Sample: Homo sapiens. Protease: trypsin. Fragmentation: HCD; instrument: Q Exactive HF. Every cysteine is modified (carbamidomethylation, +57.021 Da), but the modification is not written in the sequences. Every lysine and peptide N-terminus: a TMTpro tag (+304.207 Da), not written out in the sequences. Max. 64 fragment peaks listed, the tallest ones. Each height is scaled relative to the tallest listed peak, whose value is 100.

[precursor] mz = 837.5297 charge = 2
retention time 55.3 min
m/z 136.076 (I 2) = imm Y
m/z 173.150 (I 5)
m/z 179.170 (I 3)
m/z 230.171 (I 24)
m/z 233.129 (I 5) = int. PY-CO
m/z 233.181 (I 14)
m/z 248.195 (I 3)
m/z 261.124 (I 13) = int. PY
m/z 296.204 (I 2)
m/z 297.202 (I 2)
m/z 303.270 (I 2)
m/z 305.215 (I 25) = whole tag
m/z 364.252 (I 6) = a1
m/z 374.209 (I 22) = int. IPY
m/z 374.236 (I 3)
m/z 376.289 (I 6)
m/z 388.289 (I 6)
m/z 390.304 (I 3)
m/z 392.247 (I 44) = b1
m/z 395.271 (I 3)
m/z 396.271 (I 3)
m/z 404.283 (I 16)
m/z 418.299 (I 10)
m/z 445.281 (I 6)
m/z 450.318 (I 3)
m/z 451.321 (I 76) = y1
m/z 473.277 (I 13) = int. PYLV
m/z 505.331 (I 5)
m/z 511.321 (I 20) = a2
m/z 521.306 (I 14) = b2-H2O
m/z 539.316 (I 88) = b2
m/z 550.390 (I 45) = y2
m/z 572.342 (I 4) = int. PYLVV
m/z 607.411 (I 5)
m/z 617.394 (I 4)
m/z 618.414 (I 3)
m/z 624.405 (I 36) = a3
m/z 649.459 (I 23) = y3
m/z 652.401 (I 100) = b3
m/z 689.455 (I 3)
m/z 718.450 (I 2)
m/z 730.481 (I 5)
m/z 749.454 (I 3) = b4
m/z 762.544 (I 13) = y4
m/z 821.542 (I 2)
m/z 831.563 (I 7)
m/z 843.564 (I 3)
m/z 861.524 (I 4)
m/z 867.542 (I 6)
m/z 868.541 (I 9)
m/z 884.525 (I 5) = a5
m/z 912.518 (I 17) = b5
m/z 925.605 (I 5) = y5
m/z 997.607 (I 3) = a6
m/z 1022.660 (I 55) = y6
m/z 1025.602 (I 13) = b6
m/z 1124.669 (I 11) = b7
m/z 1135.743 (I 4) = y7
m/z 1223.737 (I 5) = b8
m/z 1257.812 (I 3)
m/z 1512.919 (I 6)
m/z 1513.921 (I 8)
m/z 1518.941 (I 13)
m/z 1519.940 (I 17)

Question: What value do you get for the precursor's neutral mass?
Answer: The expression (m/z − 1.00728) × 2 evaluates to 1673.045 Da.

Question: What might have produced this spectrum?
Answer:
- SFIPYLVVK, probability 99%